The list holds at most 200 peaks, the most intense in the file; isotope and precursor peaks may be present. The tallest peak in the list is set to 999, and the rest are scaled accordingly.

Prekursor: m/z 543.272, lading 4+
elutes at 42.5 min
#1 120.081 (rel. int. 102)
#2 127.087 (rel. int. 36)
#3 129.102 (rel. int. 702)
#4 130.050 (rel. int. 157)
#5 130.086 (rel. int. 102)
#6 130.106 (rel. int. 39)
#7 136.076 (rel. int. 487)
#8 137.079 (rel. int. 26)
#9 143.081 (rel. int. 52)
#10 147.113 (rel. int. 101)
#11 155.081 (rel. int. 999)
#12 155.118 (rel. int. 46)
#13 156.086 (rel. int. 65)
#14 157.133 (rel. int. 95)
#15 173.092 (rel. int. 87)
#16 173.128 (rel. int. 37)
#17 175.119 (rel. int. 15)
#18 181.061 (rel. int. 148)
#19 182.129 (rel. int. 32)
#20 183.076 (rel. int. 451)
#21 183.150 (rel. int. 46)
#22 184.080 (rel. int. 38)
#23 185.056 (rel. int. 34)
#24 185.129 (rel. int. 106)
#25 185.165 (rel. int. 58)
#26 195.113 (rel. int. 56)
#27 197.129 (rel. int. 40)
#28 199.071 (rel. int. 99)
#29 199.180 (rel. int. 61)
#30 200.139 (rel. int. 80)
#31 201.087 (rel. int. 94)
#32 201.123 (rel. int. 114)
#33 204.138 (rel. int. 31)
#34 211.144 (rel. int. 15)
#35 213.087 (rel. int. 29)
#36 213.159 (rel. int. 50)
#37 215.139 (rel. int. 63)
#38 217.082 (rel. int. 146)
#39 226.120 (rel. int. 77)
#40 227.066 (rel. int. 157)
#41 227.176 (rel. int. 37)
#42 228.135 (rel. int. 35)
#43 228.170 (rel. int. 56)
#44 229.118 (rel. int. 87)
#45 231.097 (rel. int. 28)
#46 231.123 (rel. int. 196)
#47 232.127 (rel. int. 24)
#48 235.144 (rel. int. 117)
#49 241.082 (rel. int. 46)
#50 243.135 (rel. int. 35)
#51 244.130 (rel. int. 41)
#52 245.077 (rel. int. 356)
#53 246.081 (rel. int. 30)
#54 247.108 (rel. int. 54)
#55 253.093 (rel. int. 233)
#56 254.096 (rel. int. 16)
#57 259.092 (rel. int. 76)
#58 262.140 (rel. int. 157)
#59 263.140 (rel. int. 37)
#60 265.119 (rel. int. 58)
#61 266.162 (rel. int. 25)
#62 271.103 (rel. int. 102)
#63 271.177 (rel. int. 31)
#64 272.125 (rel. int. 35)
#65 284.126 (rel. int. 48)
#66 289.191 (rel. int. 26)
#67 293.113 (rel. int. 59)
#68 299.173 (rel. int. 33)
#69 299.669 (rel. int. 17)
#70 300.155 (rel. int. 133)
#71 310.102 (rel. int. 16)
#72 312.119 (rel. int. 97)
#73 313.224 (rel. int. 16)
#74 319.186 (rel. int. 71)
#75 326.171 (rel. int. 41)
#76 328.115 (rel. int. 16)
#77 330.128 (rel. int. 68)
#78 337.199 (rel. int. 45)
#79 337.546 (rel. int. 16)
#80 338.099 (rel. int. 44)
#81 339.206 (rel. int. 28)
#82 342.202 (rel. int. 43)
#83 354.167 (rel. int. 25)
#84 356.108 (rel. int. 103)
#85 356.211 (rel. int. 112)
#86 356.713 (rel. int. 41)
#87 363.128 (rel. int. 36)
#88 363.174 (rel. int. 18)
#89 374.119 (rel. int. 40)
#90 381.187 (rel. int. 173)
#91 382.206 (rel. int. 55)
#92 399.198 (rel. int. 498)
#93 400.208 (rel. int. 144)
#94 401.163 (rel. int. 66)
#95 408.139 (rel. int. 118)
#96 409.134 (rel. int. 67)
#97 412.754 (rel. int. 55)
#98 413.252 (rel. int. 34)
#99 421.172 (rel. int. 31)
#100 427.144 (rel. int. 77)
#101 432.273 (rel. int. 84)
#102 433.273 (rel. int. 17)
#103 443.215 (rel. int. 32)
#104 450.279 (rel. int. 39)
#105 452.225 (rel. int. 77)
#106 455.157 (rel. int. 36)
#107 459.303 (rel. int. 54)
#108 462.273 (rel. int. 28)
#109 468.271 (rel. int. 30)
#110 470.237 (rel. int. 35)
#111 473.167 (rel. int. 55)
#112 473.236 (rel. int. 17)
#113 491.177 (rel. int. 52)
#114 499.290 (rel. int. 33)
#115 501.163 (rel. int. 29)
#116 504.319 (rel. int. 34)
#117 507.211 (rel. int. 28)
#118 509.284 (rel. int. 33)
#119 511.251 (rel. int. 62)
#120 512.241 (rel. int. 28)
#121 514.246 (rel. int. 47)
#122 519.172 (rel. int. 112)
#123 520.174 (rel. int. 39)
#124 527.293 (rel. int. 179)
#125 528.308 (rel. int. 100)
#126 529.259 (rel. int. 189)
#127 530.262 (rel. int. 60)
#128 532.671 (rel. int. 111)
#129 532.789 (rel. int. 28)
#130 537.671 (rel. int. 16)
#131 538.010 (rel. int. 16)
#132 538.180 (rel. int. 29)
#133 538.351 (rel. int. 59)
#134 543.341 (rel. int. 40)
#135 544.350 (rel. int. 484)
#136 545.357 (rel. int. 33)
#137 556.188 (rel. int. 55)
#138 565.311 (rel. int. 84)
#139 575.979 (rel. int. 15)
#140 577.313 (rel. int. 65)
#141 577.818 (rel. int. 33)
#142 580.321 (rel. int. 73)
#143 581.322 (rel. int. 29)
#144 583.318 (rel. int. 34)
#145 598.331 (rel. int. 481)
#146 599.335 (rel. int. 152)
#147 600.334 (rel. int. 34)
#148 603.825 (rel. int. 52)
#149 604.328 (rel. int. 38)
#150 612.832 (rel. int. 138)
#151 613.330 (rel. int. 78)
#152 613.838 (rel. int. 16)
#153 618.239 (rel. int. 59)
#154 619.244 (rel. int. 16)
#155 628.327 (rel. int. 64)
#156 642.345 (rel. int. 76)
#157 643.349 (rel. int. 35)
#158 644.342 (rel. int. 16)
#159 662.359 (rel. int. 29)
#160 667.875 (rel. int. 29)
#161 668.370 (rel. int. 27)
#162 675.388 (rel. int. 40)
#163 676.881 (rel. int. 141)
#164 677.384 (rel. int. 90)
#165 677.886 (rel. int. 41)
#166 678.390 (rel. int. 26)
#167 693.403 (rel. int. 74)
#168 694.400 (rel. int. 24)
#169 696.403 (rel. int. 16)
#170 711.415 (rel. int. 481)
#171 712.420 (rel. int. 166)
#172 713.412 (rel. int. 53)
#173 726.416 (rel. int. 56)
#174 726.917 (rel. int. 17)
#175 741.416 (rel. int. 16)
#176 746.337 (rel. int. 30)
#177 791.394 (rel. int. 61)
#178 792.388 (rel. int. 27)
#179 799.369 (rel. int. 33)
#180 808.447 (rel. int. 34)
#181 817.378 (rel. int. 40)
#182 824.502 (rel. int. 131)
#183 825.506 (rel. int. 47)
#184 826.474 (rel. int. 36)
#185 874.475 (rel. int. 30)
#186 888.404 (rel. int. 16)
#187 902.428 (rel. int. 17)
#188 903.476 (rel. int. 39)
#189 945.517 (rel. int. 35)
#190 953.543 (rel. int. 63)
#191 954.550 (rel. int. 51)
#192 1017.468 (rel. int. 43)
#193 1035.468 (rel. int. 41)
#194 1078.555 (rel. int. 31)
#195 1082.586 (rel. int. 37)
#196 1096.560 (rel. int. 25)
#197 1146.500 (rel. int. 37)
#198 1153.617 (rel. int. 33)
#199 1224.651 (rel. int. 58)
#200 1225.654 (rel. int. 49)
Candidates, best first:
1. (pyro)-QAEDEYVKAAEEILAKHDK | secure
Modified residues: cyclisation to pyroglutamate on the N-terminus; Molecular formula: C95H148N24O34; Intensity explained: 65%; Cleavages seen: 17 of 18; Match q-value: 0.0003; Source protein: ACB domain-containing protein (AA0117_g725, A0A177DVP9); Protein positions: 80-98
What each peak is: 129.102: y1-H2O; 130.086: y1-NH3; 130.106: y1-H2O isotope; 136.076: immonium Y; 137.079: immonium Y isotope; 143.081: int AA; 147.113: y1; 155.081: a2; 156.086: a2 isotope; 157.133: int LA-CO; 173.092: int AE-CO; 183.076: b2; 184.080: b2 isotope; 185.129: int LA; 199.180: int IL-CO; 200.139: int KA; 201.087: int AE; 215.139: int EI-CO; 217.082: int ED-CO; 227.066: int ED-H2O; 227.176: int IL; 228.170: int VK; 231.097: int EE-CO; 235.144: int YV-CO; 241.082: int EE-H2O; 243.135: int EI; 244.130: y2-H2O; 245.077: int ED; 246.081: int ED isotope; 253.093: int HD; 254.096: int HD isotope; 259.092: int EE; 262.140: y2; 263.140: int YV; 265.119: int EY-CO; 266.162: int KH; 271.177: int KAA; 272.125: int AAE; 284.126: a3; 293.113: int EY; 299.669: y5++; 312.119: b3; 313.224: int LAK; 330.128: int AEE; 337.199: int AKH; 356.108: int EDE-H2O; 356.211: y6++; 356.713: y6++ isotope; 374.119: int EDE; 381.187: y3-H2O; 399.198: y3; 408.139: int DEY; 409.134: b4-H2O; 412.754: y7++; 413.252: y7++ isotope; 427.144: b4; 443.215: int AEEI; 450.279: int LAKH; 452.225: int AKHD; 462.273: int YVKA; 468.271: y8-H2O++; 507.211: int DEYV; 509.284: y4-H2O; 527.293: y4; 532.789: y9-H2O++; 538.180: b5-H2O; 556.188: b5; 577.313: y10++; 577.818: y10++ isotope; 580.321: y5-H2O; 581.322: y5-H2O isotope; 598.331: y5; 599.335: y5 isotope; 600.334: y5 2nd isotope; 603.825: y11-H2O++; 604.328: y11-H2O++ isotope; 612.832: y11++; 613.330: y11++ isotope; 667.875: y12-H2O++; 676.881: y12++; 677.384: y12++ isotope; 677.886: y12++ 2nd isotope; 678.390: y12++ 3rd isotope; 693.403: y6-H2O; 711.415: y6; 712.420: y6 isotope; 726.416: y13++; 726.917: y13++ isotope; 824.502: y7; 825.506: y7 isotope; 953.543: y8; 954.550: y8 isotope; 1082.586: y9; 1153.617: y10; 1224.651: y11; 1225.654: y11 isotope

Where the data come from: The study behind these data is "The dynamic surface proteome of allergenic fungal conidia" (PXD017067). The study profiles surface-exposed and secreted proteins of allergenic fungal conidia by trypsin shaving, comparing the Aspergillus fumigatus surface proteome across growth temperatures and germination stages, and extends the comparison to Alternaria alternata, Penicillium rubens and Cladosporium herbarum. Recorded for this sample: organism: Alternaria alternata; material: resting conidia. Proteins were subjected to digestion with trypsin. Analysis was carried out on Q Exactive.